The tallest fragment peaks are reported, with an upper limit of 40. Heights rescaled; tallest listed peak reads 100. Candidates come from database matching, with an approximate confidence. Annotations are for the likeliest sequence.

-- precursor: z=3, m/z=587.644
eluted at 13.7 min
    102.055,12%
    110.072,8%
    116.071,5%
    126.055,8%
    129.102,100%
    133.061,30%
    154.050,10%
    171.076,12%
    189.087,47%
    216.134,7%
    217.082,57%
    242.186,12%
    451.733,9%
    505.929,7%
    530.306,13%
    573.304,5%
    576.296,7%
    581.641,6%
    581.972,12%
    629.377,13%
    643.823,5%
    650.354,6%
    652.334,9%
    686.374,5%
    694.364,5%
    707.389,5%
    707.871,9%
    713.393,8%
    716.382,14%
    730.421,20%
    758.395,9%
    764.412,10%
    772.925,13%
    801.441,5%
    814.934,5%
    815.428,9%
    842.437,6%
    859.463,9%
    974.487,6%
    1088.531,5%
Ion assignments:
133.061 y1+
530.306 y4+
629.377 y5+
730.421 y6+
859.463 y7+
974.487 y8+
1088.531 y9+
652.334 y11++
716.382 y12++
772.925 y13++
217.082 b2+
451.733 b8++
694.364 b12++
758.395 b13++
814.934 b14++
713.393 y6-NH3+
842.437 y7-NH3+
643.823 y11-NH3++
707.871 y12-NH3++
764.412 y13-NH3++
189.087 a2+
581.641 p-H2O+++
581.972 p-NH3+++
216.134 internal KS
242.186 internal LK
102.055 immonium E
Sequence: SELKSKNDETVRQLN (high)
Theoretical neutral mass: 1759.9064 Da
Bond coverage: 12 of 14
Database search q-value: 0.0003
Precursor neutral mass: 1759.910 Da
Order not fixed by the main ion series: S1-E2, S5-K6

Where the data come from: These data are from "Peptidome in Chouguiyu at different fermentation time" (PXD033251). Sampled organism(s): Siniperca chuatsi. The sample: material: fermented fish (Chouguiyu); treatment: spontaneous fermentation; time: 8 days fermentation; extract: peptide extract (0.01 M HCl, ethanol deproteinised). Peptides analyzed as is, no protease digest. Precursors were fragmented using HCD; instrument: Q Exactive HF.